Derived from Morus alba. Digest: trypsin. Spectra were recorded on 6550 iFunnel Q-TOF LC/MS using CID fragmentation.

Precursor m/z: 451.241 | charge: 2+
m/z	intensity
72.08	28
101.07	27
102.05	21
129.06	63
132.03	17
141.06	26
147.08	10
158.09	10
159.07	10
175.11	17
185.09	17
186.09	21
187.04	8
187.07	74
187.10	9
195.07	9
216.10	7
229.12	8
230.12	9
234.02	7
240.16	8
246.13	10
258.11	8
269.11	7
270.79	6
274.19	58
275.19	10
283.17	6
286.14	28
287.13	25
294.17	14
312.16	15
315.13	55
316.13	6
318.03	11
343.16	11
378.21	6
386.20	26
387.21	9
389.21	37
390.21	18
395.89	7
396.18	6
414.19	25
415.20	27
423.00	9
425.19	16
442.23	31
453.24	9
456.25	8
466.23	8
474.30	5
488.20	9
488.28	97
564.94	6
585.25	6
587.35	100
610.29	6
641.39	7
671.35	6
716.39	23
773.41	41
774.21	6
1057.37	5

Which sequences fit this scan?
GAGEVVDVR - near certain, 99%

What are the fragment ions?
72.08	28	imm(V)
101.07	27	a2
102.05	21	imm(E)
129.06	63	b2
132.03	17	unassigned
141.06	26	unassigned
147.08	10	unassigned
158.09	10	a3
159.07	10	int. GE-CO
175.11	17	unassigned
185.09	17	unassigned
186.09	21	b3
187.04	8	unassigned
187.07	74	int. GE
187.10	9	unassigned
195.07	9	unassigned
216.10	7	unassigned
229.12	8	unassigned
230.12	9	unassigned
234.02	7	unassigned
240.16	8	unassigned
246.13	10	unassigned
258.11	8	int. AGE
269.11	7	unassigned
270.79	6	unassigned
274.19	58	y2
275.19	10	unassigned
283.17	6	unassigned
286.14	28	unassigned
287.13	25	unassigned
294.17	14	unassigned
312.16	15	unassigned
315.13	55	b4
316.13	6	unassigned
318.03	11	unassigned
343.16	11	unassigned
378.21	6	y7-H2O++
386.20	26	a5
387.21	9	y7++
389.21	37	y3
390.21	18	unassigned
395.89	7	unassigned
396.18	6	unassigned
414.19	25	b5
415.20	27	unassigned
423.00	9	unassigned
425.19	16	unassigned
442.23	31	precursor-H2O++
453.24	9	unassigned
456.25	8	unassigned
466.23	8	unassigned
474.30	5	unassigned
488.20	9	unassigned
488.28	97	y4
564.94	6	unassigned
585.25	6	unassigned
587.35	100	y5
610.29	6	b7-H2O
641.39	7	unassigned
671.35	6	unassigned
716.39	23	y6
773.41	41	y7
774.21	6	unassigned
1057.37	5	unassigned

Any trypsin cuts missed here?
Zero missed sites.

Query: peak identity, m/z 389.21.
m/z 389.21, ion y3, the last 3 residues (DVR), charge 1+.

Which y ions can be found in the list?
y2, y3, y4, y5, y6 and y7.

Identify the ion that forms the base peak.
m/z 587.35: y5, the last 5 residues (VVDVR), charge 1+.